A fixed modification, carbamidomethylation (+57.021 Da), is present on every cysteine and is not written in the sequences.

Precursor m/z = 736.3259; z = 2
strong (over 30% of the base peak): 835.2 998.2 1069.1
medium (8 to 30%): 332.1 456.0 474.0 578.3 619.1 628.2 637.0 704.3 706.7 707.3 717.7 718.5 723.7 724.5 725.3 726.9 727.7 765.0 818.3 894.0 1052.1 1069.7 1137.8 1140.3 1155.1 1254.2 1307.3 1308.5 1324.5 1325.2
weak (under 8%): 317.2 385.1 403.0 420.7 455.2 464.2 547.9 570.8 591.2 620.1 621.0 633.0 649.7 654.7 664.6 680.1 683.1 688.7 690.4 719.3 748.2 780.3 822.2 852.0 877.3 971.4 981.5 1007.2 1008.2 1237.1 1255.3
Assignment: SEDAAYQENM(ox)VAK (high, 99%)
Mods: oxidation on M10 | Calculated monoisotopic mass: 1470.6297 Da | Precursor mass error: +5.1 ppm | Share of listed intensity explained: 57%
Fragment assignments: 317.2 (y3), 332.1 (b3), 385.1 (b4-H2O), 403.0 (b4), 456.0 (b5-H2O), 464.2 (y4), 474.0 (b5), 570.8 (y10²⁺), 619.1 (b6-H2O or y11-H2O²⁺), 628.2 (y11²⁺), 637.0 (b6), 726.9 (precursor-H2O²⁺), 748.2 (b7-NH3), 765.0 (b7), 835.2 (y7), 894.0 (b8), 998.2 (y8), 1008.2 (b9), 1069.1 (y9), 1140.3 (y10), 1155.1 (b10), 1254.2 (b11), 1307.3 (b12-H2O), 1325.2 (b12)

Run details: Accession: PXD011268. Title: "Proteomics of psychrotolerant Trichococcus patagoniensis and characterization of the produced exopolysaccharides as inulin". The sample was obtained from Trichococcus patagoniensis. Experimental condition: strain: DSM 18806T; material: cells; treatment: growth at 30 °C; extract: French press lysate, in-gel tryptic digest; fraction: gel slice c. The proteins had been digested by trypsin. MS instrument: LTQ Orbitrap | fragmentation: CID. The fragment scans are low resolution (about ±0.5 m/z).